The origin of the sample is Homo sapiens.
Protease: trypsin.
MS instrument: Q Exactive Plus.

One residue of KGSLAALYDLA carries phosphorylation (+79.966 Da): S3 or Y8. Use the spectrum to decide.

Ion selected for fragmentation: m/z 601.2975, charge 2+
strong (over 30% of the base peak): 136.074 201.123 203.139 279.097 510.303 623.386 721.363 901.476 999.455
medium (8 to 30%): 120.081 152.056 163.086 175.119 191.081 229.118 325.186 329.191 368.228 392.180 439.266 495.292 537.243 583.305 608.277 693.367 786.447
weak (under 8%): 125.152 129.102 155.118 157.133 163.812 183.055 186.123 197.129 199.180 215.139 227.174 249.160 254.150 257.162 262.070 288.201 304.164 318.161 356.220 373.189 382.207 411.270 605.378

S3 bears the modification, and the peptide is KGS[+79.9663]LAALYDLA. What is seen for b5+ at 537.243, b6+ at 608.277 and b7+ at 721.363 fits S3 and does not fit Y8.

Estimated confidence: 0.99
Annotation:
mz,ion
136.074,imm(Y)
186.123,b2+
201.123,int DL-CO
203.139,y2+
229.118,int DL
279.097,int YD
368.228,b4-H3PO4+
392.180,int LYD
439.266,b5-H3PO4+
510.303,b6-H3PO4+
537.243,b5+
608.277,b6+
623.386,b7-H3PO4+
693.367,a7+
721.363,b7+
786.447,b8-H3PO4+
901.476,b9-H3PO4+
999.455,b9+